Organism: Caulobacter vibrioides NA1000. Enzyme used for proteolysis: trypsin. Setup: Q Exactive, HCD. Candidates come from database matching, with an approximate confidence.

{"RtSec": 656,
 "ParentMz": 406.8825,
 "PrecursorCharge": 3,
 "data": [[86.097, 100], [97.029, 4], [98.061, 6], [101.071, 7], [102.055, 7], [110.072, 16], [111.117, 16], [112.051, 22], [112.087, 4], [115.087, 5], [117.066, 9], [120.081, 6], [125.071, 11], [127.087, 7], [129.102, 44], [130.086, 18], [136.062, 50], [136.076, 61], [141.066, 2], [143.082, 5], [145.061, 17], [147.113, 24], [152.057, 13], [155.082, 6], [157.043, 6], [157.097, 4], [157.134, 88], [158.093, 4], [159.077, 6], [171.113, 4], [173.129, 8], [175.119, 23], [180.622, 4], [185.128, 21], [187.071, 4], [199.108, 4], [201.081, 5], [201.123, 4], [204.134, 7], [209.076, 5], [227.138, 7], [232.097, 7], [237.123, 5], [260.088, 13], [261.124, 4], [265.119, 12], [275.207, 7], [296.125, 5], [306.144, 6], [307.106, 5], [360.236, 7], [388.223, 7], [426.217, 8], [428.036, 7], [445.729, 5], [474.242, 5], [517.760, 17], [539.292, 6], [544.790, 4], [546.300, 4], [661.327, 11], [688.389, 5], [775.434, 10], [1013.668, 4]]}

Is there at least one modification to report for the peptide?
No, none to report.

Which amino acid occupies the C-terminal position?
Lysine, written K.

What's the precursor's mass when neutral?
A neutral mass of 1217.626 Da follows from (m/z − 1.00728) × 3.

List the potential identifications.
AISGDSGDQLKK
Assignment confidence: 99%

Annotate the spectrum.
86.097 [imm(L/I)], 157.134 [a2], 129.102 [y1-H2O], 147.113 [y1], 185.128 [b2], 130.086 [y1-NH3], 517.760 [y10++], 260.088 [SGD internal], 775.434 [y7], 388.223 [y7++], 275.207 [y2], 101.071 [imm(Q)], 474.242 [y9++], 445.729 [y8++]

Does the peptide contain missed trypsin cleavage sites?
The peptide has 1, after K11.

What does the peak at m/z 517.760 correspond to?
Identity of m/z 517.760: y10++ - the last 10 residues (SGDSGDQLKK), charge 2+.

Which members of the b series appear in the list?
b2.

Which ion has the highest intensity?
m/z 86.097 = imm(L/I); the immonium ion of leucine or isoleucine.